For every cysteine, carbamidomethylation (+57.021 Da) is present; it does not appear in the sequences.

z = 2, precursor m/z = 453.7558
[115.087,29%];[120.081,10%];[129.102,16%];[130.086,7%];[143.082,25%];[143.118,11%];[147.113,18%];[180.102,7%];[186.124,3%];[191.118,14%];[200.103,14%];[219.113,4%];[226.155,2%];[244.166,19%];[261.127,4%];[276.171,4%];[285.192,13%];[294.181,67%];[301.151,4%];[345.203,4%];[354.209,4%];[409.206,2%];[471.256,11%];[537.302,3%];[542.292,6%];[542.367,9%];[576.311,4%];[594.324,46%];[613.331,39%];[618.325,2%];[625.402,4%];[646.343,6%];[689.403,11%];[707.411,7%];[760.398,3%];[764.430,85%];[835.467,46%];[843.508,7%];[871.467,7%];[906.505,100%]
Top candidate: AAGIGKDFK
Conf.: confident
Runners-up: -
Modified residues: none
Molecular formula: C41H67N11O12
Calculated mass: 905.4971 Da
Cleavages seen: 8 of 8
Protein match: Serine/threonine-protein kinase PRP4 homolog (PRP4K, Q13523)
Protein positions: 651-659
Observed mass: 905.497 Da
Residues the ladder does not order: none
Annotation:
115.087: a2
120.081: imm. F
129.102: y1-H2O
130.086: y1-NH3
143.082: b2
147.113: y1
186.124: int(GK)
200.103: b3
276.171: y2-H2O
294.181: y2
301.151: int(GKD)
345.203: y6-H2O²⁺
354.209: y6²⁺
409.206: y3
537.302: y4
576.311: y5-H2O
594.324: y5
613.331: b7
689.403: y6-H2O
707.411: y6
760.398: b8
764.430: y7
835.467: y8
906.505: parent

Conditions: The sample derives from Homo sapiens. The sample: strain: HCT116; material: cells; treatment: DSP crosslinking; extract: immunoprecipitation, on-bead tryptic digest. Peptides were generated by digestion with trypsin. Mass spectrometer used: Q Exactive Plus. The peak lists were processed by MaxQuant, which moves fragments of known charge to their 1+ m/z.